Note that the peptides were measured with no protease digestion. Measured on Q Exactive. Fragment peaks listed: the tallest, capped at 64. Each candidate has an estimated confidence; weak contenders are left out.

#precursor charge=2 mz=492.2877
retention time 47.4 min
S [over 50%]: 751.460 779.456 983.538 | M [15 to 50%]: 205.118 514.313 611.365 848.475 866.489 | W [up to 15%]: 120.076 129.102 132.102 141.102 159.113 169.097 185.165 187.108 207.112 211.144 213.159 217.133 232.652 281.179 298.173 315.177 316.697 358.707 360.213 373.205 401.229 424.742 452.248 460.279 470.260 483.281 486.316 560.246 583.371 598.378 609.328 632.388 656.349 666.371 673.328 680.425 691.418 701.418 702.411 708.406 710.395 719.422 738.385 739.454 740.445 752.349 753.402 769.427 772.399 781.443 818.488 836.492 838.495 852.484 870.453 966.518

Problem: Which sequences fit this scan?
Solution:
1) FPRLPPASV (prob. 99%)

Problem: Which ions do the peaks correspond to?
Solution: 141.10 int(PA-CO), 169.10 int(PA), 187.11 y2-H2O, 205.12 y2, 211.14 int(LP), 217.13 a2, 373.21 y4, 401.23 b3, 424.74 b8-H2O 2+, 452.25 y5-H2O, 470.26 y5, 483.28 p-H2O 2+, 486.32 a4, 514.31 b4, 583.37 a5, 611.37 b5, 632.39 int(PRLPPA), 751.46 a7, 779.46 b7, 818.49 y8-H2O, 836.49 y8, 838.50 a8, 848.48 b8-H2O, 866.49 b8

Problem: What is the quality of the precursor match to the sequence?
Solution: The calculated m/z comes out at 492.2873, for an error of +0.9 ppm.

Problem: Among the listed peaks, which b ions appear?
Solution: b3, b4, b5, b7 and b8.